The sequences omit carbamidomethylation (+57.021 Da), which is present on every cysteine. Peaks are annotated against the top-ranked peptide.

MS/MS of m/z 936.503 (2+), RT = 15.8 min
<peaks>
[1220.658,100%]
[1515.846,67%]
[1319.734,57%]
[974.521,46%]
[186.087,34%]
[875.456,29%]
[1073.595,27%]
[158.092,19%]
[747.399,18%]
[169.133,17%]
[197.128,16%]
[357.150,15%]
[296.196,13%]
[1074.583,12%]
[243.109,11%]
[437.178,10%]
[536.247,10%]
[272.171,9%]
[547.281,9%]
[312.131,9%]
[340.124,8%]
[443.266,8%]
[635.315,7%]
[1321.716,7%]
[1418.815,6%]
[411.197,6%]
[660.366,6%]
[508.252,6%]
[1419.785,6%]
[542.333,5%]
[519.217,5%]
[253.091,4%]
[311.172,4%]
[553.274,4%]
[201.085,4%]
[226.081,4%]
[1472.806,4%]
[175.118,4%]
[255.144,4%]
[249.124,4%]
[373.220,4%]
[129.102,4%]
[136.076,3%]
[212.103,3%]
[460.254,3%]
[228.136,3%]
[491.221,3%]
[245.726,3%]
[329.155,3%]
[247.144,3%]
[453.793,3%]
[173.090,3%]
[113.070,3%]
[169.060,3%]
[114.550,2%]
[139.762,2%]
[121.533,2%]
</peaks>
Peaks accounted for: a2 at 158.092, b2-NH3 at 169.060, PV-CO internal at 169.133, y1 at 175.118, b2 at 186.087, PV internal at 197.128, NP internal at 212.103, b3-NH3 at 226.081, VQ internal at 228.136, b3 at 243.109, VF internal at 247.144, y2-NH3 at 255.144, y2 at 272.171, PVV internal at 296.196, NPV internal at 311.172, a4 at 329.155, b4-NH3 at 340.124, b4 at 357.150, y3 at 373.220, b5-NH3 at 437.178, PVVF internal at 443.266, y4 at 460.254, b6-NH3 at 536.247, PVVFV internal at 542.333, y5 at 547.281, b6 at 553.274, b7-NH3 at 635.315, y6 at 660.366, y7 at 747.399, y8 at 875.456, y9 at 974.521, y10 at 1073.595, y11 at 1220.658, y12 at 1319.734, y13 at 1418.815, y14 at 1515.846
Top hit: NAGNPVVFVVQSLSSTPR
Chance of being right: 99%
Modifications: none
Chemical formula: C82H134N24O26
Calculated mass: 1870.9901 Da
Neutral mass: 1870.991 Da

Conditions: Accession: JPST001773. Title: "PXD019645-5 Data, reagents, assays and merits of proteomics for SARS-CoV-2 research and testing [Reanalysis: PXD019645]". Proteolytic enzyme: trypsin. Instrument = Orbitrap Fusion Lumos.